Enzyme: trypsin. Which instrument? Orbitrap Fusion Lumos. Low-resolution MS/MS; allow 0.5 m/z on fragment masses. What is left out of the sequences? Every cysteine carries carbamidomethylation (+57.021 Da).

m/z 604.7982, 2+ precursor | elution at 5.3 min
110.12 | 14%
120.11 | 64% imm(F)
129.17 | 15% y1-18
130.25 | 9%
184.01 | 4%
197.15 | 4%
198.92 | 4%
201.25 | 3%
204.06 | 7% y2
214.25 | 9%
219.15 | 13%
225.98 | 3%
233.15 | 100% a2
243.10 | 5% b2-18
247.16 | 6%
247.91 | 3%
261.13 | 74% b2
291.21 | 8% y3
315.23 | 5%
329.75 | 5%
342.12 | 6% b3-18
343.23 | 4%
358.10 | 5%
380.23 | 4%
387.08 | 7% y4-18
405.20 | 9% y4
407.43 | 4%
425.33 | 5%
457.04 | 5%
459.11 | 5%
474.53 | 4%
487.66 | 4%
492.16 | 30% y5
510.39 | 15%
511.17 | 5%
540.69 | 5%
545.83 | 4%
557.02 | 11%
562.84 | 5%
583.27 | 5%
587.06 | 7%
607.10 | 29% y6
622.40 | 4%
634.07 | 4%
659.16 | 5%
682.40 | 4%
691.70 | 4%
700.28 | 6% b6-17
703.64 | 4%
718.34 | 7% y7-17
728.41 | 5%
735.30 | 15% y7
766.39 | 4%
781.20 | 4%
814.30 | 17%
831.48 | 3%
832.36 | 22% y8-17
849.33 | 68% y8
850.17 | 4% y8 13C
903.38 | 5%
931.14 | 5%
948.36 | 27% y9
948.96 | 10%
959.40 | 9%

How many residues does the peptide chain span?
Its length is 11 residues.

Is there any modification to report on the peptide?
None to report.

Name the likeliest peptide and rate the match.
* IFVNQDSNSGK (confidence 0.99)

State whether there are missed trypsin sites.
No, none.

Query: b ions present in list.
b2.

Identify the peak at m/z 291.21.
m/z 291.21 = y3; the last 3 residues (SGK), charge 1+.

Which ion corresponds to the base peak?
The peak at m/z 233.15 is the ion a2, which here means the first 2 residues (IF), charge 1+, minus CO.